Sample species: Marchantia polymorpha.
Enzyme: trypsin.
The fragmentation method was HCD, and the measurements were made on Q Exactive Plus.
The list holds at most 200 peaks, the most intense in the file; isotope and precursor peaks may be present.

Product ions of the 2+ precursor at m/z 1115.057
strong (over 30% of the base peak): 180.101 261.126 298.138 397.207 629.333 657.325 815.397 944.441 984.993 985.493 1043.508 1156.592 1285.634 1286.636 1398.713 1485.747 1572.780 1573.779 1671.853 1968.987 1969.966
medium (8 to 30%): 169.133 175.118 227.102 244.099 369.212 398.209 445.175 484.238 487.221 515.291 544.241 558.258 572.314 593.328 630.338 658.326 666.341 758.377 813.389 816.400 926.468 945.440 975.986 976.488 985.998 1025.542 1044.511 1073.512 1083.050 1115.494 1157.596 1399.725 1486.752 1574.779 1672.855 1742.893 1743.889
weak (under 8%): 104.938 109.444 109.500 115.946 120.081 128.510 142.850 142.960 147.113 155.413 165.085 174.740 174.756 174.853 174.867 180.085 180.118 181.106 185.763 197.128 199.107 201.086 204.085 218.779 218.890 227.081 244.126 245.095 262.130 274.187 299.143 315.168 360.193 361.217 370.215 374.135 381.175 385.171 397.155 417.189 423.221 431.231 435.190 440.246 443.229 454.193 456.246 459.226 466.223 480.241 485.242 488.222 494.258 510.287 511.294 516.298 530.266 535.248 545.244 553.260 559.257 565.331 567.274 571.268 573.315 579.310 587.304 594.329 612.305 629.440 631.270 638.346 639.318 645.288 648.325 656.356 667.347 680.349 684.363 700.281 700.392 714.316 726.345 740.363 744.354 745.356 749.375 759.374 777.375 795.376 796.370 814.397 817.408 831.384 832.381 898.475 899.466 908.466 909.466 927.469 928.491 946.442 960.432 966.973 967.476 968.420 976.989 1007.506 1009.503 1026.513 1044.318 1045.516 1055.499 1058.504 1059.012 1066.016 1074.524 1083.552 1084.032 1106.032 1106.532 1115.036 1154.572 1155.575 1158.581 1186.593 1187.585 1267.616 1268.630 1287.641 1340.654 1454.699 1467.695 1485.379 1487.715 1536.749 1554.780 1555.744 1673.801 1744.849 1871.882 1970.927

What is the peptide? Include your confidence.
IM(ox)PEAVSSIEIVEGEGGPGSVR (confidence 99%)

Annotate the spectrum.
1572.780: y(16)
261.126: b(2)
1285.634: y(13)
984.993: y(20)^2
815.397: y(9)
1043.508: y(11)
298.138: PEA internal
944.441: y(10)
985.493: y(20)^2 isotope
397.207: PEAV internal
1573.779: y(16) isotope
629.333: y(7)
1485.747: y(15)
1156.592: y(12)
1968.987: y(20)
657.325: b(6)
1286.636: y(13) isotope
1398.713: y(14)
1671.853: y(17)
558.258: b(5)
227.102: PE internal
1044.511: y(11) isotope
1742.893: y(18)
926.468: b(9)-H2O
484.238: PEAVS internal
1486.752: y(15) isotope
515.291: y(5)
1672.855: y(17) isotope
175.118: y(1)
945.440: y(10) isotope
593.328: b(6)-CH4SO
572.314: y(6)
1157.596: y(12) isotope
1399.725: y(14) isotope
816.400: y(9) isotope
487.221: b(4)
975.986: y(20)-H2O^2
1073.512: b(10)
976.488: y(20)-H2O^2 isotope
985.998: y(20)^2 2nd isotope
758.377: y(8)
1743.889: y(18) isotope
630.338: y(7) isotope
1083.050: p-CH4SO^2
1574.779: y(16) 2nd isotope
658.326: b(6) isotope
445.175: M(ox)PEA internal
398.209: PEAV internal isotope
494.258: b(5)-CH4SO
744.354: b(7)
199.107: PE-CO internal
197.128: b(2)-CH4SO
927.469: b(9)-H2O isotope
262.130: b(2) isotope
1186.593: b(11)
571.268: PEAVSS internal
274.187: y(2)
1083.552: p-CH4SO^2 isotope
299.143: PEA internal isotope
1074.524: b(10) isotope
1267.616: y(13)-H2O
559.257: b(5) isotope
1287.641: y(13) 2nd isotope
374.135: M(ox)PE internal
1554.780: y(16)-H2O
594.329: b(6)-CH4SO isotope
245.095: M(ox)P internal
831.384: b(8)
530.266: a(5)
1026.513: y(21)-CH4SO^2
361.217: y(3)
726.345: b(7)-H2O
485.242: PEAVS internal isotope
1058.504: y(21)^2
759.374: y(8) isotope
573.315: y(6) isotope
832.381: b(8) isotope
612.305: y(7)-NH3
740.363: y(8)-H2O
1106.532: p-NH3^2
423.221: b(4)-CH4SO
817.408: y(9) 2nd isotope
745.356: b(7) isotope
946.442: y(10) 2nd isotope
976.989: y(20)-H2O^2 2nd isotope
1055.499: b(10)-H2O
1268.630: y(13)-H2O isotope
1059.012: y(21)^2 isotope
1045.516: a(10)
639.318: b(6)-H2O
516.298: y(5) isotope
488.222: b(4) isotope
1555.744: y(16)-NH3
459.226: a(4)
201.086: EA internal